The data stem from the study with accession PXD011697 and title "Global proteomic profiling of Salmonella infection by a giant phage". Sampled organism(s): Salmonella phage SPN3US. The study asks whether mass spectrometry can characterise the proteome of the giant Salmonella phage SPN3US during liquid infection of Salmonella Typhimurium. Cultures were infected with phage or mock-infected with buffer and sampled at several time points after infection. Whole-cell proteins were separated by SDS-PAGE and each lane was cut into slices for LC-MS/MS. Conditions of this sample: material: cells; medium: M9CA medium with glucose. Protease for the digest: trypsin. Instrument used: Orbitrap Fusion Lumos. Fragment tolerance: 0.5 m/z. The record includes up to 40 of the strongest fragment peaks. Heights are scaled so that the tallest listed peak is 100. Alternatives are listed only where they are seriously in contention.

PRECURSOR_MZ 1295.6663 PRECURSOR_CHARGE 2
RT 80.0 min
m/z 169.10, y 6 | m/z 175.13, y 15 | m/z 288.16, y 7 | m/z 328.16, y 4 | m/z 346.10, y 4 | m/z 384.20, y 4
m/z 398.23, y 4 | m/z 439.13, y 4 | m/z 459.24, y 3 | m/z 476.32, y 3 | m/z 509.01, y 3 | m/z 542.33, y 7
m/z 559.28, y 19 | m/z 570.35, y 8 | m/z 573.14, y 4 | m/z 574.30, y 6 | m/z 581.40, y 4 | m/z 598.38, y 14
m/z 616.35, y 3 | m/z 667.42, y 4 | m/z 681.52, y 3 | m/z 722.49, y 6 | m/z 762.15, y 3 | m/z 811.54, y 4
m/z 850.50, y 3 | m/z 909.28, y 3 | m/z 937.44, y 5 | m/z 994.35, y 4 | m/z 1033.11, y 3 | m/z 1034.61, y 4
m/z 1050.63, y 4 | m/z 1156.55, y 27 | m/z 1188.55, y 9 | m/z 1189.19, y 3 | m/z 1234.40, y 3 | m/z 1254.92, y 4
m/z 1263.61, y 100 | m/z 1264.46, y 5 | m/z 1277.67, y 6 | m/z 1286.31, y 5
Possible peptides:
* VDLNRPM[Oxidation]SEILQQLSQYPVSTR (prob. 0.90)
Modifications: oxidation on M7 | Formula: C111H184N32O37S | Error: -1.6 ppm | Intensity explained: 32% | Bonds covered: 9 of 21 | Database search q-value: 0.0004
Peak labels: 175.13 = y1, 328.16 = b3, 346.10 = y3-NH3, 542.33 = y5-NH3, 559.28 = y5, 570.35 = a5, 581.40 = b5-NH3, 598.38 = b5, 667.42 = a6, 722.49 = y6, 850.50 = y7, 937.44 = y8, 1050.63 = y9, 1188.55 = y20 2+